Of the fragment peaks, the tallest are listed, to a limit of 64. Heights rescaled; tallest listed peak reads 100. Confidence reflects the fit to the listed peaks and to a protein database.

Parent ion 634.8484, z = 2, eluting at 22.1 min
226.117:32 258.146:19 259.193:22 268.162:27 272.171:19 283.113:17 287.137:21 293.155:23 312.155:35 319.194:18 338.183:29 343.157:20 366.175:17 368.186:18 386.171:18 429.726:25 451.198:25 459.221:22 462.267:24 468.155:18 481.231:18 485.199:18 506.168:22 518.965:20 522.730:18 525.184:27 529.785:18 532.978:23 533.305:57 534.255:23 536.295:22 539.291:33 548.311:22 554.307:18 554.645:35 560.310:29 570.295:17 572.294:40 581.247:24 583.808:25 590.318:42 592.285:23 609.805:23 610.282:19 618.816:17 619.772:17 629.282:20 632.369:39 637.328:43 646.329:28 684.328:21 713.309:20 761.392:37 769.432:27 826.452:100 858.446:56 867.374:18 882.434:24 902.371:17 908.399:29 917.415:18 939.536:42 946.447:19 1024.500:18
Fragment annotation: 462.267 is y4, 533.305 is y5 +A, 632.369 is y6 +V, 769.432 is y7 +H, 826.452 is y8 +G, 939.536 is y9 +L, 637.328 is b6, 312.155 is b3-H2O, 258.146 is VAS internal
Candidate: VTELGHVASTVR (very strong)
Modifications: none; Chemical formula: C54H93N17O18; Error: -4.9 ppm; Share of listed intensity explained: 23%

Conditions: The sample material stems from Arabidopsis thaliana. Recorded for this sample: extract: IgG bead affinity purification, in-gel tryptic digest. The proteins underwent trypsin digestion. Which instrument? maXis.